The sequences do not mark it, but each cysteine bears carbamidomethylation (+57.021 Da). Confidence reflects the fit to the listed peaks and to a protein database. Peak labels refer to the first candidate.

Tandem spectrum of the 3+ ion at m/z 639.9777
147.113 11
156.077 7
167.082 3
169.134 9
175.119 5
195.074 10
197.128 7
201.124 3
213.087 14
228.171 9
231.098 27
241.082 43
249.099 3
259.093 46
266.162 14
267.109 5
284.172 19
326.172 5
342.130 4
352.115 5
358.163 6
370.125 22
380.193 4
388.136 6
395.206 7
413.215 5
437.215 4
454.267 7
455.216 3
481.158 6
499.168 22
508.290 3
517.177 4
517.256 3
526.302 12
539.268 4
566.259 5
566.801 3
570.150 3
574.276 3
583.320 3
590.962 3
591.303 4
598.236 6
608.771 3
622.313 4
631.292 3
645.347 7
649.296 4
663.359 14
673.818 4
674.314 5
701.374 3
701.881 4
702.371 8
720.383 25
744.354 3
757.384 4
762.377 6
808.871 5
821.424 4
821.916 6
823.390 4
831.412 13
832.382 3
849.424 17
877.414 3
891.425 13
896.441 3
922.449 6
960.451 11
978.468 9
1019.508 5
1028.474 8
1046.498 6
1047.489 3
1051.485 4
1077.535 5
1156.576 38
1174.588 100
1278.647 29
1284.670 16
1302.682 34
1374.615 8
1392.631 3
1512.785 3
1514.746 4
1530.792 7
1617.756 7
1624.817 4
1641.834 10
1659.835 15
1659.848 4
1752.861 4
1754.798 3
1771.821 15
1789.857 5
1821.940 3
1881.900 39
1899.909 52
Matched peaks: [(147.113, "y1 +K"), (284.172, "y2 +H"), (413.215, "y3 +E"), (526.302, "y4 +L"), (663.359, "y5 +H"), (720.383, "y6 +G"), (849.424, "y7 +E"), (978.468, "y8 +E"), (1077.535, "y9 +V"), (539.268, "y9²⁺"), (1174.588, "y10 +P"), (1302.682, "y11 +K"), (701.374, "y12²⁺ +V"), (1530.792, "y13 +E"), (1659.835, "y14 +E"), (259.093, "b2 +EE"), (388.136, "b3 +E"), (517.177, "b4 +E"), (1392.631, "b12"), (1771.821, "b15 +LEH"), (266.162, "y2-H2O"), (395.206, "y3-H2O"), (508.290, "y4-H2O"), (645.347, "y5-H2O"), (702.371, "y6-H2O"), (831.412, "y7-H2O"), (960.451, "y8-H2O"), (1156.576, "y10-H2O"), (1284.670, "y11-H2O"), (1512.785, "y13-H2O"), (757.384, "y13-NH3²⁺"), (1641.834, "y14-H2O"), (821.424, "y14-H2O²⁺"), (821.916, "y14-NH3²⁺"), (241.082, "b2-H2O"), (370.125, "b3-H2O"), (499.168, "b4-H2O"), (598.236, "b5-H2O"), (823.390, "b7-H2O"), (922.449, "b8-H2O"), (1374.615, "b12-H2O"), (808.871, "b14-H2O²⁺"), (1754.798, "b15-NH3"), (877.414, "b15-H2O²⁺"), (231.098, "a2"), (169.134, "internal PV-CO"), (197.128, "internal PV"), (228.171, "internal VK"), (249.099, "internal EH-H2O"), (267.109, "internal EH"), (326.172, "internal PVE"), (358.163, "internal EEV"), (380.193, "internal HLE"), (437.215, "internal EGHL"), (454.267, "internal EVKP"), (455.216, "internal PVEE"), (517.256, "internal HLEH"), (649.296, "internal PVEEGH"), (701.881, "y12²⁺+i")]
Likeliest peptide: EEEEVKPVEEGHLEHK
Confidence: 99%
Lower-ranked matches: none
Mods: none
Formula: C82H128N22O31
Precursor error: -0.2 ppm
Bonds covered: 14 of 15
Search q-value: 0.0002
Protein's organism: Sordaria macrospora
Residues whose order the peaks leave open: none

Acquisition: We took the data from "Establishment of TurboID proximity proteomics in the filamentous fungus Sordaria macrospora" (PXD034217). The material is from Sordaria macrospora. Proteolysis: trypsin. The experiment used Q Exactive HF as its mass spectrometer. Processing: isotope clusters collapsed and converted to charge 1; other peaks left as measured.